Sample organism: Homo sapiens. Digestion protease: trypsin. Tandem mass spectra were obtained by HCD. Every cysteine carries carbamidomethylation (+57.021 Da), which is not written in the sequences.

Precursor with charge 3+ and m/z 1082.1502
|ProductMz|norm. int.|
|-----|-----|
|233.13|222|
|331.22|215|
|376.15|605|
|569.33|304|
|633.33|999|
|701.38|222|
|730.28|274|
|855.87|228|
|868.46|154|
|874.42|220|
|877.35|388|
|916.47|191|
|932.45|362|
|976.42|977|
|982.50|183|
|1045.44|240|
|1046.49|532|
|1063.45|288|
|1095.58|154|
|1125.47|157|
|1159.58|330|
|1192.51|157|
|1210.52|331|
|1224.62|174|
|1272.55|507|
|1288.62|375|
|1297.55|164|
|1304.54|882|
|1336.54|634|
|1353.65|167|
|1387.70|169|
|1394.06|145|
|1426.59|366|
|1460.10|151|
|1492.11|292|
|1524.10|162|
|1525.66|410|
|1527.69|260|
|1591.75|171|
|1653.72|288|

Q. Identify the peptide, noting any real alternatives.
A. HGFESGDFVSFSEVQGM[Oxidation]VELNGNQPM[Oxidation]EIK 0.90

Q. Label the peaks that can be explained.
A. 633.33 -> y5, 976.42 -> b9, 1046.49 -> y9, 1525.66 -> b14, 877.35 -> b8, 1288.62 -> y11, 1426.59 -> b13, 932.45 -> y8, 1210.52 -> b11, 1159.58 -> y10, 569.33 -> y5-CH4SO, 1063.45 -> b10, 1653.72 -> b15, 730.28 -> b7, 1045.44 -> b10-H2O, 855.87 -> b16(2+), 982.50 -> y9-CH4SO, 1224.62 -> y11-CH4SO, 1591.75 -> y14, 1387.70 -> y12, 1297.55 -> b12, 1192.51 -> b11-H2O, 1095.58 -> y10-CH4SO, 868.46 -> y8-CH4SO